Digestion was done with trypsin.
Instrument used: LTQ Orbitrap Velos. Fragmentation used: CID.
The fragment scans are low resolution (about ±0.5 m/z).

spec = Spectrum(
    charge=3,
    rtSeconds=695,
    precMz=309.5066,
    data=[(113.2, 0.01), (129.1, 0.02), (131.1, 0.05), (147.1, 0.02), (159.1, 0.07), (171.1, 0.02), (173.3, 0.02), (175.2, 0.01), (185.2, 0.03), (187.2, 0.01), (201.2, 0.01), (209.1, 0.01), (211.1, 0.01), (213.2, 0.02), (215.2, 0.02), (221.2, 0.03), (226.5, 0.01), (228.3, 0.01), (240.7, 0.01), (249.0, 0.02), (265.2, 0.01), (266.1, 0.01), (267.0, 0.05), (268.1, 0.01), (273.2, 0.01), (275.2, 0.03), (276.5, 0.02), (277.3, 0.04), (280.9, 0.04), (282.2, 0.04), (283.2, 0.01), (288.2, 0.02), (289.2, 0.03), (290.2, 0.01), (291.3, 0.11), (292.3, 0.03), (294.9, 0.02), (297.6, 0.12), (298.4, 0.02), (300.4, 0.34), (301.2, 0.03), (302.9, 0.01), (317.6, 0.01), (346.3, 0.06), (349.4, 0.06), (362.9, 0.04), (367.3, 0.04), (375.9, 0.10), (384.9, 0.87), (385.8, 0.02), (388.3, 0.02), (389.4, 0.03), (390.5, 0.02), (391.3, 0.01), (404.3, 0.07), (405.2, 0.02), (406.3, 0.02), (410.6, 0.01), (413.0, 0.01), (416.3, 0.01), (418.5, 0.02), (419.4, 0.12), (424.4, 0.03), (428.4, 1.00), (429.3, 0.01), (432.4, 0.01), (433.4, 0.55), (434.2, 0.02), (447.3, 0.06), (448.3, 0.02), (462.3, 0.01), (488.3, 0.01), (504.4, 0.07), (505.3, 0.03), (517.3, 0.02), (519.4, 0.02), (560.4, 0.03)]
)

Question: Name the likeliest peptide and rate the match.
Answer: ASAHLTAGAK - confident

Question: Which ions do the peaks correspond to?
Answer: 131.1 = a2 | 159.1 = b2 | 275.2 = y3 | 291.3 = b6^2 | 346.3 = y4 | 367.3 = b4 | 375.9 = y8-H2O^2 | 384.9 = y8^2 | 419.4 = y9-H2O^2 | 428.4 = y9^2 | 447.3 = y5 | 448.3 = y5 iso1 | 560.4 = y6